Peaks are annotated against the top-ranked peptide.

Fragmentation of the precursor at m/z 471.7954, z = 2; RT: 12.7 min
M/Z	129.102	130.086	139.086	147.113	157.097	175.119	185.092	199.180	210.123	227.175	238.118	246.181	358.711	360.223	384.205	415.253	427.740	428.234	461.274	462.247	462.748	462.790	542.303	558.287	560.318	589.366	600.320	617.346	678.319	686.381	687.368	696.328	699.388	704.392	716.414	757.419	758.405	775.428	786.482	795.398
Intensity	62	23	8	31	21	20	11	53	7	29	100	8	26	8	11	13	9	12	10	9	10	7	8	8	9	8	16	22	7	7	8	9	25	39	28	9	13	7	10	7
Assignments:
m/z 175.119: y1 +R
m/z 617.346: y6
m/z 716.414: y7 +V
m/z 358.711: y7^2
m/z 415.253: y8^2 +I
m/z 227.175: b2 +LI
m/z 600.320: y6-17
m/z 699.388: y7-17
m/z 199.180: a2
m/z 462.790: prec-18^2
Proposed peptide: LIVGTAGRR - confident, 98%
PTMs: none
Formula: C40H75N15O11
Calculated mass: 941.5770 Da
Error: -0.8 ppm
Bonds covered: 4 of 8
Species: Homo sapiens
Measured neutral mass: 941.576 Da
Order not fixed by the main ion series: G4-R8

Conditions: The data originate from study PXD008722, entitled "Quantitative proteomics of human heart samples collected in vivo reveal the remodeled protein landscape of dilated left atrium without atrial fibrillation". Species: Homo sapiens. Conditions of this sample: material: right atrium biopsy; clinical group: mitral valve regurgitation; fraction: 3. The digestion used trypsin. Spectra were recorded on Q Exactive using HCD fragmentation.